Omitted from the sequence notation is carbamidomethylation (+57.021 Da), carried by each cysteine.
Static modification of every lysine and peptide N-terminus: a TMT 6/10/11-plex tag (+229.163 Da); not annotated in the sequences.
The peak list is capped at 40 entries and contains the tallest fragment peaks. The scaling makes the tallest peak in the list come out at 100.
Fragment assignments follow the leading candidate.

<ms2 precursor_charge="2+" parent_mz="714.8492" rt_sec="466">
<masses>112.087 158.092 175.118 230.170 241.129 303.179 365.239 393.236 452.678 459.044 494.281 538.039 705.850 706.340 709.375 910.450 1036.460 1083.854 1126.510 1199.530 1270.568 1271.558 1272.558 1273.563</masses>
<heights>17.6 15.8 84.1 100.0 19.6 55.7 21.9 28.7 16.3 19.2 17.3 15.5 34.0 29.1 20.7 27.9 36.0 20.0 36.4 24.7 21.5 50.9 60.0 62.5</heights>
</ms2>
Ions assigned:
| m/z | ion |
|---|---|
| 175.118 | y1 +R |
| 303.179 | y2 +Q |
| 1036.460 | y9 |
| 393.236 | b1 +Y |
| 494.281 | b2 +T |
| 709.375 | b4 +TN |
| 910.450 | b6 +NS |
| 1126.510 | b8 +SE |
| 158.092 | y1-NH3 |
| 365.239 | a1 |
| 705.850 | precursor-H2O²⁺ |
| 706.340 | precursor-NH3²⁺ |
| 112.087 | immonium R-NH3 |
| 230.170 | cleaved tag |
Interpretation: YTTNNSSEQR
Probability: 0.99
PTMs: only the fixed ones
Molecular formula: C55[13C]4H94N17[15N]O23
Precursor error: -0.4 ppm
Explained intensity: 63%
Backbone bonds with an ion: 6 of 9
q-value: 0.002
Precursor neutral mass: 1427.684 Da
Order taken from the database: T3-N4, N5-S6, S7-E8

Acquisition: Species of origin: Gallus gallus. Proteolytic enzyme: trypsin. MS instrument: Q Exactive Plus | fragmentation: HCD.